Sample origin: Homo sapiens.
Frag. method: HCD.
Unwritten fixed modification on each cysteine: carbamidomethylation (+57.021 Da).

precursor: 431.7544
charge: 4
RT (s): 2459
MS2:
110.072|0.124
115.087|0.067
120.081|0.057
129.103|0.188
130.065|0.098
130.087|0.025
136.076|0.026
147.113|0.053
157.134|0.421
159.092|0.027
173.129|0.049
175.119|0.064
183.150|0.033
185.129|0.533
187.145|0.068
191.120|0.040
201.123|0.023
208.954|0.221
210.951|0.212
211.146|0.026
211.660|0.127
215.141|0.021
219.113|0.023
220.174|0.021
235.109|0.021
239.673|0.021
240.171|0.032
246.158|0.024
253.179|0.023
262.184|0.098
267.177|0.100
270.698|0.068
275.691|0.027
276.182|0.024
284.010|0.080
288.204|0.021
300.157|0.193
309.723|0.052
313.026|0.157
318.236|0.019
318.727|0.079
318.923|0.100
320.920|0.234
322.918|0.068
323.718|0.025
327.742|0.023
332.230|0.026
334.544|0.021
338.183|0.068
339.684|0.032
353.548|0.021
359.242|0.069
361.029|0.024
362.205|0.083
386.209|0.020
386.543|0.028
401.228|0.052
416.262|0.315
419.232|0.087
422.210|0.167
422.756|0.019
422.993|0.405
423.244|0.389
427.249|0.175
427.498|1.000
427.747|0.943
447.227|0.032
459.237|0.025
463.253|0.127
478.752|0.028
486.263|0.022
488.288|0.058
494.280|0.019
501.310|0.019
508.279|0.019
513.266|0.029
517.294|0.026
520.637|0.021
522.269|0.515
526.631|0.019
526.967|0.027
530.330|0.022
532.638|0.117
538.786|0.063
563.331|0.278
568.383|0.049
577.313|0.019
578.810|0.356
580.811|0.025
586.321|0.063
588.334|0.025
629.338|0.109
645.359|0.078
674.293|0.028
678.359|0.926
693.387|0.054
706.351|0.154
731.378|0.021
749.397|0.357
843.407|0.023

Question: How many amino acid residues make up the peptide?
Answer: A total of 16 residues.

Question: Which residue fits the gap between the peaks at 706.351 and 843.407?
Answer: Delta = 137.056; match: histidine (H) (residue mass 137.059).

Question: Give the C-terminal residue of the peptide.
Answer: It is lysine (K).

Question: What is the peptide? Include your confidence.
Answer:
#1 KKPLTLSLHGWTGTGK	almost certain

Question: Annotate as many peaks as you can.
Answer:
ion	m/z
y1	147.113
y4	362.205
y5	463.253
y7	706.351
y8	843.407
y8 2+	422.210
y9 2+	478.752
y10 2+	522.269
y11 2+	578.810
y11 3+	386.209
y12 2+	629.338
y15 3+	532.638
b2 2+	129.103
b5	568.383
b15 3+	526.631
y1-NH3	130.087
y10-H2O 2+	513.266
b2-NH3	240.171
b5-H2O 2+	275.691
b5-NH3 2+	276.182
b6-H2O 2+	332.230
b9-NH3 2+	501.310
parent-H2O 4+	427.249
parent-NH3 4+	427.498
internal SLH	338.183
immonium H	110.072
immonium W	159.092
y11 3+ isotope	386.543
parent-NH3 4+ isotope	427.747
b15 3+ isotope	526.967